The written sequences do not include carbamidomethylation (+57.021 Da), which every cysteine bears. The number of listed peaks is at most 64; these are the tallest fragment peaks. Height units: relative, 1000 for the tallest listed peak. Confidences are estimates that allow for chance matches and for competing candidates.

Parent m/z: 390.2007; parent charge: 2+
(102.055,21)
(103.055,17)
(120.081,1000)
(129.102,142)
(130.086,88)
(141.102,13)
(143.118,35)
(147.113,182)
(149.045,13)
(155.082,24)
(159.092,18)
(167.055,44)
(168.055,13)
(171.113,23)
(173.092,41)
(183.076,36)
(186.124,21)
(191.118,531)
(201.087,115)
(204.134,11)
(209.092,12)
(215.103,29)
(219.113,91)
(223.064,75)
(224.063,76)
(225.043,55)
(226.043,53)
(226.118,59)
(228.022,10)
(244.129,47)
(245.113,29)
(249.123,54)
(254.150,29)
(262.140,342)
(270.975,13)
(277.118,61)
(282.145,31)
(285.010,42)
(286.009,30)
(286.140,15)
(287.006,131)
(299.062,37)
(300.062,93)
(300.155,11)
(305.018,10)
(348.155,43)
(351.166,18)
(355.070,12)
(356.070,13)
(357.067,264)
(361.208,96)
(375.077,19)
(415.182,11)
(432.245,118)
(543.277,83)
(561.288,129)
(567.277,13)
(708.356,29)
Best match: AFEAVDK (99%)
Molecular formula: C35H54N8O12
Mass error: +0.9 ppm
Explained intensity: 73%
Bonds covered: 6 of 6
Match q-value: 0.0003
Stretches of unproven order: none
Ions assigned:
imm. E 102.055
imm. F 120.081
y(1)-H2O 129.102
y(1)-NH3 130.086
int AV-CO 143.118
y(1) 147.113
int AV 171.113
int EA-CO 173.092
int EA-H2O 183.076
a(2) 191.118
int EA 201.087
int VD 215.103
b(2) 219.113
y(2)-H2O 244.129
y(2)-NH3 245.113
int FE-CO 249.123
y(2) 262.140
int FE 277.118
int EAV-H2O 282.145
int AVD 286.140
int EAV 300.155
b(3) 348.155
y(3) 361.208
int EAVD 415.182
y(4) 432.245
y(5)-H2O 543.277
y(5) 561.288
y(6) 708.356

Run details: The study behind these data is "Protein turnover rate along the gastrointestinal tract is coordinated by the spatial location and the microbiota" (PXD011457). The sample material stems from Mus musculus. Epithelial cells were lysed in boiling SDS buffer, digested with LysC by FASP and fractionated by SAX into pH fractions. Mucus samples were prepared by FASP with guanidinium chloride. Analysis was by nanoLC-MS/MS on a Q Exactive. Recorded for this sample: fraction: SAX fraction pH 3. Fragmentation | HCD.